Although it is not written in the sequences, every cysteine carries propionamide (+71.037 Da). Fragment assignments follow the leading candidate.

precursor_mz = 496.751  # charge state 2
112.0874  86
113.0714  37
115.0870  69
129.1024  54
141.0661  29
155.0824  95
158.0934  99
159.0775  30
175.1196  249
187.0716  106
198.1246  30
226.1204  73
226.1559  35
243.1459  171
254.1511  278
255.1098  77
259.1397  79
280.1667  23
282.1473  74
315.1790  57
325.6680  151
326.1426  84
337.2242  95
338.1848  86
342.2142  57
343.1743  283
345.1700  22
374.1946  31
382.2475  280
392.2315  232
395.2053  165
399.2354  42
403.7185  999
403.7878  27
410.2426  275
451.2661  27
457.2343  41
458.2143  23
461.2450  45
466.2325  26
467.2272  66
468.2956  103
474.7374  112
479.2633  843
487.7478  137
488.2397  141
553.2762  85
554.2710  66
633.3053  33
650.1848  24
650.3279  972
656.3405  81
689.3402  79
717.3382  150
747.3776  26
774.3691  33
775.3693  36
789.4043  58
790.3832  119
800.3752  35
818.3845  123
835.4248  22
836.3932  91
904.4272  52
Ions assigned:
y1 +R	175.1196
y5	553.2762
y6 +P	650.3279
y6++	325.6680
y7++ +R	403.7185
b2 +AD	187.0716
b3 +R	343.1743
b6 +PGG	554.2710
b7 +Y	717.3382
b8 +T	818.3845
y1-NH3	158.0934
y2-NH3	259.1397
y6-NH3	633.3053
y7-NH3	789.4043
y7-NH3++	395.2053
y8-NH3	904.4272
b8-H2O	800.3752
a2	159.0775
a3	315.1790
a7	689.3402
a8	790.3832
precursor-H2O++	487.7478
precursor-NH3++	488.2397
internal-PG	155.0824
immonium R-NH3	112.0874
Best candidate: ADRPGGYTR (0.99)
Explained intensity: 54%
Cleavages seen: 6 of 8
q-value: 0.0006
Neutral mass: 991.487 Da
Specificity: one end was not made by the enzyme
Order taken from the database: A1-D2

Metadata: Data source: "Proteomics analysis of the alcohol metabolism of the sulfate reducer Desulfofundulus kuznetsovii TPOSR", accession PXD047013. Taxonomy: Desulfofundulus sp. TPOSR. Conditions of this sample: strain: TPOSR (DSM 110707); genome: GCF_011393055.1; material: cells; treatment: lactate (20 mM) as electron donor; time: mid-exponential phase. Proteolytic enzyme: trypsin. Mass spectrometer Orbitrap Exploris 480, fragmentation HCD.